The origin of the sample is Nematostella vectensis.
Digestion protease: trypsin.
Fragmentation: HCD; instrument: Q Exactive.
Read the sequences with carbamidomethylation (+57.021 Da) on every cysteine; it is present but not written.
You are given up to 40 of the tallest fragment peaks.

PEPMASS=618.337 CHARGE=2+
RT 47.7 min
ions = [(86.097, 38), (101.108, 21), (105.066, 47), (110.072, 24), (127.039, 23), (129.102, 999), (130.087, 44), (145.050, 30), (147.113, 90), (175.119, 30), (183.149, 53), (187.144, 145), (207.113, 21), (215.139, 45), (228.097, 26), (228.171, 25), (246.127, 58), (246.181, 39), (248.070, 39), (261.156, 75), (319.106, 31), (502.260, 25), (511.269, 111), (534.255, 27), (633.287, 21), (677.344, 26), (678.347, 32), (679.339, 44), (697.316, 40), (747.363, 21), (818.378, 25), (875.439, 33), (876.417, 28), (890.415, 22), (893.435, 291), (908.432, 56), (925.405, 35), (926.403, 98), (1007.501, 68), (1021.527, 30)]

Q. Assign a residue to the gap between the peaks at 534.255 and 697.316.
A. The residue matching the gap of 163.061 is tyrosine (Y), residue mass 163.063.

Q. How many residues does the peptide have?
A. Peptide length = 11 residues.

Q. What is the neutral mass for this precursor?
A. With 1.00728 as the proton mass, (m/z − 1.00728) × 2 = 1234.659 Da.

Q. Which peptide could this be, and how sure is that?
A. TLKPVYGTDNK
Posterior probability: 0.99
Could also be: none

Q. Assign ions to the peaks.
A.
* 86.097 = immonium L/I
* 101.108 = immonium K
* 129.102 = y1-H2O
* 130.087 = y1-NH3
* 147.113 = y1
* 187.144 = a2
* 215.139 = b2
* 261.156 = y2
* 502.260 = y9-H2O++
* 511.269 = y9++
* 534.255 = y5
* 633.287 = internal PVYGTD
* 697.316 = y6
* 876.417 = y8-NH3
* 893.435 = y8
* 1021.527 = y9